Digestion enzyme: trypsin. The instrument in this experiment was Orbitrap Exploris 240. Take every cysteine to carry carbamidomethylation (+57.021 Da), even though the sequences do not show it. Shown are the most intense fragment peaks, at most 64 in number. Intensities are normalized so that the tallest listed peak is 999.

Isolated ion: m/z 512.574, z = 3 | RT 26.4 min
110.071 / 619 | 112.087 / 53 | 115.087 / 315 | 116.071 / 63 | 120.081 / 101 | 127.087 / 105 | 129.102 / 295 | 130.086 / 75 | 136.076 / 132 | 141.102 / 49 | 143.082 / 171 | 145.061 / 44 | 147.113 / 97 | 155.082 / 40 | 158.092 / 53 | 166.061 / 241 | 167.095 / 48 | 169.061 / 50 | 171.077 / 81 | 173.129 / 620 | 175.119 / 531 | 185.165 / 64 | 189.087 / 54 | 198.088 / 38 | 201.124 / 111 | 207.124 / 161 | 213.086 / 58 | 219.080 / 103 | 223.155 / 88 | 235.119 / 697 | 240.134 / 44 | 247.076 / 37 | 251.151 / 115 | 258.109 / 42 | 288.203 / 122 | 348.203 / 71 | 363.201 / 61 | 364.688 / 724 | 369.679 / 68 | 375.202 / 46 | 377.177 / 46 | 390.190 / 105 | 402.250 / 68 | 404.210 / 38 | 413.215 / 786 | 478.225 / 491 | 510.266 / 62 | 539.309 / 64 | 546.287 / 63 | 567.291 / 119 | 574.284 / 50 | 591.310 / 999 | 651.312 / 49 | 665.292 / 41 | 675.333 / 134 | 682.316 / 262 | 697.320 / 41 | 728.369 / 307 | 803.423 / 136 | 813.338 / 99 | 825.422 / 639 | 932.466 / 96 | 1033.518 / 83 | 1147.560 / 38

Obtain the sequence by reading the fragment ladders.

Precursor m/z 512.574, charge 3+, neutral mass 1534.700 Da.

Stepping through the y ions from the C-terminus, beginning from water plus a proton (19.018):
y1 175.119: +156.101 = R
y2 288.203: +113.084 = L/I
y4 546.287: +258.084 = possibly E + E
y5 675.333: +129.046 = E
y6 803.423: +128.090 = K
y7 932.466: +129.043 = E
y8 1033.518: +101.052 = T
y9 1147.560: +114.042 = N
Interval from the last y ion to the full peptide (MH+): 388.15 = a stretch that the mass alone does not identify

b series, N-terminal residue first, counted from a proton (1.007):
b2 143.082: +142.075 = possibly A + A
b3 258.109: +115.027 = D

Given the precursor mass, the b ion at 258.109 and the y ion at 1147.560 break bonds that are 131.05 apart: M

Together the steps give <gap 142.075>DMNTEKE<gap 258.084>LR, with each open stretch written as its mass. L stands for leucine or isoleucine, which have the same mass.

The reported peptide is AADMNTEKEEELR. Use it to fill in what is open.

- AA: calculated 142.074, observed 142.075
- EE: calculated 258.085, observed 258.084
Peptide mass: 1534.693 Da (calculated).

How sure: 99%
Fragment ions: y1 at 175.119, a2 at 115.087, b2 at 143.082, y6 at 803.423, y5 at 675.333, y2 at 288.203, y7 at 932.466, y8 at 1033.518, y4 at 546.287, y1-17 at 158.092, imm R-17 at 112.087, y9^2 at 574.284, b3 at 258.109, y11^2 at 697.320, y9 at 1147.560